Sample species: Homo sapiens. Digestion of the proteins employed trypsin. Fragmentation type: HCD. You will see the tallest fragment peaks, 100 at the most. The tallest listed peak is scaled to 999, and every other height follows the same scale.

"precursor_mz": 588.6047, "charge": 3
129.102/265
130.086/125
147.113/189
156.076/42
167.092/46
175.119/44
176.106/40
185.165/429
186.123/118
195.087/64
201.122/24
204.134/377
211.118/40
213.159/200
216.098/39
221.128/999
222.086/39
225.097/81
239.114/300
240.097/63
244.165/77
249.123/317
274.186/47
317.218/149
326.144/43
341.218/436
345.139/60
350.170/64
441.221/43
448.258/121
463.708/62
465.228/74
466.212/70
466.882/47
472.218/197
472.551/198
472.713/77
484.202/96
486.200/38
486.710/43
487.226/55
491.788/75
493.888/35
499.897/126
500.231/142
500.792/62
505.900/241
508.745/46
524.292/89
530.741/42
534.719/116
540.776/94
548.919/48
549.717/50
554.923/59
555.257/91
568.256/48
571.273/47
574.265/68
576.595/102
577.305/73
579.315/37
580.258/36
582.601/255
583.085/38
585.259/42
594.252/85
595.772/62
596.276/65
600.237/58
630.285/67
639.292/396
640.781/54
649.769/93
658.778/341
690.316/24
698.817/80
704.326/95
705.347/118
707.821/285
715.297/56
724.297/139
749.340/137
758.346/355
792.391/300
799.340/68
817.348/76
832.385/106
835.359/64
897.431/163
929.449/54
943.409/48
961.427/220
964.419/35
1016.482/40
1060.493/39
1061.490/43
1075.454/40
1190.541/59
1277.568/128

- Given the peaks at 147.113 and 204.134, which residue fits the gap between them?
  The spacing of 57.021 matches glycine (G), whose residue mass is 57.021.

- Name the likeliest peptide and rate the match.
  {"TFTHSSSSHSQEMLGK": "near certain, 99%"}

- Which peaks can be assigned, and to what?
  221.128 → a2
639.292 → y12++
204.134 → y2
758.346 → y14++
658.778 → b12++
249.123 → b2
239.114 → int. TH
792.391 → y7
707.821 → y13++
129.102 → y1-H2O
582.601 → p-H2O+++
505.900 → y14+++
472.551 → y13+++ isotope
472.218 → y13+++
147.113 → y1
317.218 → y3
500.231 → y9-NH3++
724.297 → b13++
749.340 → y14-H2O++
1277.568 → y12
130.086 → y1-NH3
448.258 → y4
186.123 → y2-H2O
649.769 → b12-H2O++
555.257 → y15+++ isotope
594.252 → b11++
225.097 → int. HS
698.817 → y13-H2O++
817.348 → b8-H2O
465.228 → y8++
577.305 → y5
574.265 → b5
630.285 → y12-H2O++
596.276 → y11++ isotope
835.359 → b8
350.170 → b3
595.772 → y11++
345.139 → int. SQE
554.923 → y15+++
1190.541 → y11
715.297 → b13-H2O++
487.226 → b4
929.449 → y8
508.745 → y9++
326.144 → int. THS
486.710 → b9++
211.118 → int. TH-CO
1016.482 → y9
216.098 → int. SQ